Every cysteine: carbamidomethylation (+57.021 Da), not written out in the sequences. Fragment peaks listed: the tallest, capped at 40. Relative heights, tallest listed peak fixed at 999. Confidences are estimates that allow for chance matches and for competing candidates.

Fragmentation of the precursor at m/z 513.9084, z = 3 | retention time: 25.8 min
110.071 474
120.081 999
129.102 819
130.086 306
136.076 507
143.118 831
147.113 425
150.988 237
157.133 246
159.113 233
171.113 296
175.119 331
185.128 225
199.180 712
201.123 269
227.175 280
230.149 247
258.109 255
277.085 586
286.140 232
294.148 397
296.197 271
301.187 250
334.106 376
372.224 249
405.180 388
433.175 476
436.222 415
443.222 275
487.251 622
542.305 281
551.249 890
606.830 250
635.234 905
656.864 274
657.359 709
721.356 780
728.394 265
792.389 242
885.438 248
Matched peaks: 147.11 (y1 +K); 294.15 (y2 +M[+15.9949]); 436.22 (y4 +AA); 551.25 (y5 +D); 721.36 (y7 +GI); 792.39 (y8 +A); 277.09 (b2 +M[+15.9949]E); 334.11 (b3 +G); 433.18 (b4 +V); 635.23 (b6 +SD); 129.10 (y1-H2O); 130.09 (y1-NH3); 230.15 (y2-CH4SO); 301.19 (y3-CH4SO); 372.22 (y4-CH4SO); 487.25 (y5-CH4SO); 657.36 (y7-CH4SO); 728.39 (y8-CH4SO); 405.18 (a4); 258.11 (internal DAA); 286.14 (internal EGV)
Call: M[+15.9949]EGVSDIAGIDAAM[+15.9949]K
Confidence: 0.99
Modified residues: oxidation on M1 and oxidation on M14; Molecular formula: C62H106N16O25S2; Theoretical neutral mass: 1538.6956 Da; Error: +5.0 ppm; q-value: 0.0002

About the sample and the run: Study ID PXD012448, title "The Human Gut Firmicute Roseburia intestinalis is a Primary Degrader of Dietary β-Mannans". The sample was taken from Roseburia intestinalis L1-82. The sample: strain: L1-82; genome: PRJNA30005; medium: YCFA with 0.5% acetylated galactoglucomannan; time: mid-exponential phase. Protease: trypsin. The measurements used Q Exactive as the mass spectrometer and HCD for fragmentation.